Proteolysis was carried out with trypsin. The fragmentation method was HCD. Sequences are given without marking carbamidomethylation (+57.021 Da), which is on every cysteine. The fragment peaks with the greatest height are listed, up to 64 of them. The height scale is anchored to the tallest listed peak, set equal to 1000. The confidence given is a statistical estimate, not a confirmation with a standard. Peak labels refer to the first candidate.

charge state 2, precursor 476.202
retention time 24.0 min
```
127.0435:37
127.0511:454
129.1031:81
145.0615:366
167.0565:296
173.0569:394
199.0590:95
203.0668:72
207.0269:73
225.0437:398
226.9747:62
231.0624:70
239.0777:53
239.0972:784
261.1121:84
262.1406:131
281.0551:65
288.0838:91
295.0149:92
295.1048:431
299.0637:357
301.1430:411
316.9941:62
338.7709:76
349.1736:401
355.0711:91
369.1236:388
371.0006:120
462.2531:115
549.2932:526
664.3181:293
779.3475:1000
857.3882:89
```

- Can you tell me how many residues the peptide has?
  Length: 9 residues.

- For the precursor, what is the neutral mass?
  The m/z less the proton mass (1.00728), all multiplied by 2, is 950.389 Da.

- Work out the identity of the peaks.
  262.1406: y2; 349.1736: y3; 462.2531: y4; 549.2932: y5; 664.3181: y6; 779.3475: y7; 173.0569: b2; 288.0838: b3; 129.1031: y1-H2O; 145.0615: a2; 203.0668: int. DS; 231.0624: int. DD

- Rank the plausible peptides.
  GDDDSLSDK
Posterior probability: 0.99
Next best: none in contention

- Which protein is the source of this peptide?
  Tribbles homolog 2 (TRIB2, Q92519), residues 204 to 212.

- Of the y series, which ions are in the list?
  y2, y3, y4, y5, y6 and y7.

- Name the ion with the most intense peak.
  For m/z 779.3475, the assignment is y7: the last 7 residues (DDSLSDK), charge 1+.

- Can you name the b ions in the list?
  b2 and b3.